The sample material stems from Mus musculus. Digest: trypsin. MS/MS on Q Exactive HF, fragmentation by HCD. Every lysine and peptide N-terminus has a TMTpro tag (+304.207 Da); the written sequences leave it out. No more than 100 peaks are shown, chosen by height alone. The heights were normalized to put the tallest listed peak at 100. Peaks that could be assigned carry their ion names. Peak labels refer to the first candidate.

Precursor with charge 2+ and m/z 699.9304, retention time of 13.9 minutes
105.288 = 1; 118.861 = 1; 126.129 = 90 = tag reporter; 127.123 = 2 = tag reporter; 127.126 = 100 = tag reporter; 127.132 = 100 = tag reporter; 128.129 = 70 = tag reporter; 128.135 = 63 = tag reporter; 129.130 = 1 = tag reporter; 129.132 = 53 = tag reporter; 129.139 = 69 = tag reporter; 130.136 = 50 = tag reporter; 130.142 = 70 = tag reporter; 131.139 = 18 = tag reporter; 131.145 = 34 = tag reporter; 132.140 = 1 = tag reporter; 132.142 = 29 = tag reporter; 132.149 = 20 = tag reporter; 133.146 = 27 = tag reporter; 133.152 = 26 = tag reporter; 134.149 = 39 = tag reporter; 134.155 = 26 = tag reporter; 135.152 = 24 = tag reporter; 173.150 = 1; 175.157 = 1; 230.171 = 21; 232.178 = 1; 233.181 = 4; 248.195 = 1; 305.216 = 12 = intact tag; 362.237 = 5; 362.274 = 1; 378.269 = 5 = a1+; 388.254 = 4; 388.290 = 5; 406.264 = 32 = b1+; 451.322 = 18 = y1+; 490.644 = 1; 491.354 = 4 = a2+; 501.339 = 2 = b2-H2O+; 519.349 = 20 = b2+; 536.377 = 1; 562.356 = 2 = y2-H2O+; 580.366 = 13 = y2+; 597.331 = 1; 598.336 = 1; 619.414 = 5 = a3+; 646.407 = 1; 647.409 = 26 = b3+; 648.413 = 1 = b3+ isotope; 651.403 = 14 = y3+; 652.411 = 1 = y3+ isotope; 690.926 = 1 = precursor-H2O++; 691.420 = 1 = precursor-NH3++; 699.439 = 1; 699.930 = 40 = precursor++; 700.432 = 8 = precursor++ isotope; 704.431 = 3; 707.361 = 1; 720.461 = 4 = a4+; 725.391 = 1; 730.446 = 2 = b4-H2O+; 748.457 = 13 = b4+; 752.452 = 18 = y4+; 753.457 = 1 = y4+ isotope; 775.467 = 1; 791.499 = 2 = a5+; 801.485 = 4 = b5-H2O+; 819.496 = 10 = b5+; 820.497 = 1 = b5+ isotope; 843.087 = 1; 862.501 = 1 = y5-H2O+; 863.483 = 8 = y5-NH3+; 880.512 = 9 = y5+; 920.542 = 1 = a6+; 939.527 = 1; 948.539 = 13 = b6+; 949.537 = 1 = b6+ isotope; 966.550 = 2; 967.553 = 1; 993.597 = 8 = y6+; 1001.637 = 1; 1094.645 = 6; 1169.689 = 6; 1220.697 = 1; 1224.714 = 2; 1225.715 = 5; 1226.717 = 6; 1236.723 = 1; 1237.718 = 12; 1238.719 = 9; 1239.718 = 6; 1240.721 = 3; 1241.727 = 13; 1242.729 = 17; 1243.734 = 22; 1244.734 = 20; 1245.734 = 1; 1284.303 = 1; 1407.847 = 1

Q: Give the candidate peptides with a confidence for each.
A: TIQTAEK
P(correct): 0.99

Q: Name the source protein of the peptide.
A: ATP-binding cassette sub-family D member 2 (Abcd2, Q61285), residues 733 to 739.